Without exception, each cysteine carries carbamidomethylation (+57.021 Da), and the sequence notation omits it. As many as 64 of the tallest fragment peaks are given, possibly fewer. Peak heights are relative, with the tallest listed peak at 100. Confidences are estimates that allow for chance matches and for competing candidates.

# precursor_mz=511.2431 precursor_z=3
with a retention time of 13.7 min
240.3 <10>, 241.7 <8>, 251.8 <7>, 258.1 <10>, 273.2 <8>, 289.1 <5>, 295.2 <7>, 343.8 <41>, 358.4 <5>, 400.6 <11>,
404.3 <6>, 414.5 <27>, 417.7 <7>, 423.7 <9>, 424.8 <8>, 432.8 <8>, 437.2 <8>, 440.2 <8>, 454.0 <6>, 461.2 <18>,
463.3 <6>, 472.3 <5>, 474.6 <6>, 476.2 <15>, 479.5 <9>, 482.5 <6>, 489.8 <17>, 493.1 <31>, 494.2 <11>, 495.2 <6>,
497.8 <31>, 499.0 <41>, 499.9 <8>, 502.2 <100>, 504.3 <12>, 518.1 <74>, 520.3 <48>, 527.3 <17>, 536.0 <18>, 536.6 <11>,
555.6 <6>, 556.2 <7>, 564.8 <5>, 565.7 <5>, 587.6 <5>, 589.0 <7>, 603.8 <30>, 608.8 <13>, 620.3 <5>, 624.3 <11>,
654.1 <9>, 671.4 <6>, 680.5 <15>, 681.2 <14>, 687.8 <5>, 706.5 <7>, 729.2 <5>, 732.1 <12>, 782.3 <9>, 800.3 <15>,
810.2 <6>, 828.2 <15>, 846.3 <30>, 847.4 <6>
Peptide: EKYVPDGGPAGGDGGR [confident, 99%]
Modifications: none
From protein: GTPase Obg (obg, A0A2T5IKC8)
Residues: 27-42
Organism: Trichococcus patagoniensis
Observed mass: 1530.707 Da
Order not fixed by the main ion series: E1-K2, Y3-V4, P5-D6, G14-R16
Peaks accounted for: 258.1 = b2; 289.1 = y3; 343.8 = y8++; 400.6 = y10++; 423.7 = b8++; 461.2 = y5; 472.3 = b9++; 502.2 = b4-H2O; 518.1 = y6; 520.3 = b4; 527.3 = b11-H2O++; 536.6 = b11++; 564.8 = b12++; 732.1 = b6; 800.3 = y10; 846.3 = b8; 847.4 = b8 isotope

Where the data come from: The sample originates from Trichococcus patagoniensis. Peptides were generated by digestion with trypsin. Mass spectrometer: LTQ Orbitrap. Fragmentation method: CID. Fragment masses are of low resolution, good to about 0.5 m/z.